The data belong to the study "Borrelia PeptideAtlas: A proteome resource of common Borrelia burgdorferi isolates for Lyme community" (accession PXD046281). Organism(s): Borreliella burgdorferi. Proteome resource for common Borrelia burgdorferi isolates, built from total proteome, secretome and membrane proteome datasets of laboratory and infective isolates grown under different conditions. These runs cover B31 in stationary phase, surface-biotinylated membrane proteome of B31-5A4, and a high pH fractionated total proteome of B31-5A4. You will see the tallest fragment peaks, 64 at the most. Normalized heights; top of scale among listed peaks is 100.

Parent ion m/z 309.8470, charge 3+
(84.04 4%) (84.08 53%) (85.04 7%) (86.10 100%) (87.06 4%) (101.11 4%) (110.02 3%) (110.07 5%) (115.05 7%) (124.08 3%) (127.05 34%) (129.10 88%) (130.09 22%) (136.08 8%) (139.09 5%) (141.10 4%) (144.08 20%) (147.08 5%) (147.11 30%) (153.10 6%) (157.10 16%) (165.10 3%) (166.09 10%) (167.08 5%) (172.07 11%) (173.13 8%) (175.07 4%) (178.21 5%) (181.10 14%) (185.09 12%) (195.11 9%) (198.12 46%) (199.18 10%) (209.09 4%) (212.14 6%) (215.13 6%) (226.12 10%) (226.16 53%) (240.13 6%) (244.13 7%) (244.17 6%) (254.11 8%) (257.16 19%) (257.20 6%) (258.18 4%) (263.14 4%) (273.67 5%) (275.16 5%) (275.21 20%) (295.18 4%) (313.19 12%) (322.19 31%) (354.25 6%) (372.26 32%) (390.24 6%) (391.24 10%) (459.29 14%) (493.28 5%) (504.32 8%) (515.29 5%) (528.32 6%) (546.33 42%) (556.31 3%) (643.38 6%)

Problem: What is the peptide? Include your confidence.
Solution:
* [+42.0106]-IEPN[+0.9840]KRK: probable, 95%

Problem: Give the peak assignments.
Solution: imm L/I 86.10 | y1-H2O 129.10 | imm K-NH3 84.08 | y4 546.33 | y5 2+ 322.19 | y1 147.11 | y1-NH3 130.09 | y5 3+ 215.13 | y5 643.38 | y4-H2O 528.32 | y4 2+ 273.67 | imm E-H2O 84.04 | imm K 101.11